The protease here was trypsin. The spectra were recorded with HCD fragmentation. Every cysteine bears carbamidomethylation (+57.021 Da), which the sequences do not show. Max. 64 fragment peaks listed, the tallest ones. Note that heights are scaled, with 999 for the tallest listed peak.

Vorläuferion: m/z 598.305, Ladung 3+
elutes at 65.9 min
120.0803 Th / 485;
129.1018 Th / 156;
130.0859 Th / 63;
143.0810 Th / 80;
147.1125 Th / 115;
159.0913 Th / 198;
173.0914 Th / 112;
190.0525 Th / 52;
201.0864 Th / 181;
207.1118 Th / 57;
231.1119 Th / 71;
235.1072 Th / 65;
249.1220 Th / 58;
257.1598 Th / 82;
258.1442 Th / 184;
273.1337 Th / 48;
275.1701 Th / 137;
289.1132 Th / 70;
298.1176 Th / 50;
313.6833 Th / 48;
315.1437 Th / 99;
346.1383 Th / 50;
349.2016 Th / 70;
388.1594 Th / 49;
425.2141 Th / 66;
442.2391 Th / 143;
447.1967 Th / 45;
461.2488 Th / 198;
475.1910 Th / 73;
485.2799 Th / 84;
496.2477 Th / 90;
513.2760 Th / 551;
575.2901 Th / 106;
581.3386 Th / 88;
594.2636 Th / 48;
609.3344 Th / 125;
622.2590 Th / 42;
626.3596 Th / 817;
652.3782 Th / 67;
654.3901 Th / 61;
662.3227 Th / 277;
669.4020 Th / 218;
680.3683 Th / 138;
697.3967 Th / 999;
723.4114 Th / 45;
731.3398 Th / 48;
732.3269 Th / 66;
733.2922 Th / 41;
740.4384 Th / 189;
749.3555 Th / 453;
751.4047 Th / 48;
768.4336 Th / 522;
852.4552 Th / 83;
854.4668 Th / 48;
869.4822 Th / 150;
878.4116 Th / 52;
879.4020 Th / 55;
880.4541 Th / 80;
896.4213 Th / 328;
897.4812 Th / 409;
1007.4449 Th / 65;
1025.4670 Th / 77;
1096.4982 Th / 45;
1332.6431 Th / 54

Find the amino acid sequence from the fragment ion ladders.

In neutral form, the 3+ precursor at m/z 598.305 has a mass of 1791.893 Da.

Take water plus a proton (19.018) as the start and read the y series from the C-terminus:
y1 147.1125: +128.0947 = K
y2 275.1701: +128.0576 = Q
y3 461.2488: +186.0787 = W
y4 575.2901: +114.0413 = N
y5 662.3227: +87.0326 = S
y6 749.3555: +87.0328 = S
y7 896.4213: +147.0658 = F
y8 1025.4670: +129.0457 = E
y9 1096.4982: +71.0312 = A
From the last y ion to the intact peptide (MH+): 696.40 = an unassigned stretch

The b series goes from the N-terminus, and its starting value is a proton (1.007):
b ion 442.2391: +441.2318 = an unassigned stretch
b ion 513.2760: +71.0369 = A
b ion 626.3596: +113.0836 = L/I
b ion 697.3967: +71.0371 = A
b ion 768.4336: +71.0369 = A
b ion 897.4812: +129.0476 = E
b ion 1332.6431: +435.1619 = an unassigned stretch
Last b ion to whole peptide (MH+, less water): 442.25 = an unassigned stretch

What the steps support is [gap 441.2318]ALAAEFSSNWQK; they leave the rest open. Each L may be isoleucine.

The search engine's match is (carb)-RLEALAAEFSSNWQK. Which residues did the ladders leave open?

The gap of 441.2318 is (carb)-RLE, calculated 441.234.
The whole peptide comes to 1791.890 Da, against 1791.893 measured.

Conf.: 99%
What each peak is: 120.0803 = Imm-F | 129.1018 = y1-H2O | 130.0859 = y1-NH3 | 143.0810 = internal AA | 147.1125 = y1 | 159.0913 = Imm-W | 173.0914 = internal EA-CO | 201.0864 = internal EA | 207.1118 = internal FS-CO | 235.1072 = internal FS | 257.1598 = y2-H2O | 258.1442 = y2-NH3 | 275.1701 = y2 | 289.1132 = internal SSN | 313.6833 = b5^2 | 315.1437 = internal WQ | 349.2016 = b6^2 | 388.1594 = internal SNW | 425.2141 = b3-NH3 | 442.2391 = b3 | 461.2488 = y3 | 475.1910 = internal SSNW | 485.2799 = a4 | 496.2477 = b4-NH3 | 513.2760 = b4 | 575.2901 = y4 | 609.3344 = b5-NH3 | 626.3596 = b5 | 662.3227 = y5 | 669.4020 = a6 | 680.3683 = b6-NH3 | 697.3967 = b6 | 731.3398 = y6-H2O | 732.3269 = y6-NH3 | 740.4384 = a7 | 749.3555 = y6 | 751.4047 = b7-NH3 | 768.4336 = b7 | 869.4822 = a8 | 878.4116 = y7-H2O | 879.4020 = y7-NH3 | 880.4541 = b8-NH3 | 896.4213 = y7 | 897.4812 = b8 | 1007.4449 = y8-H2O | 1025.4670 = y8 | 1096.4982 = y9 | 1332.6431 = b12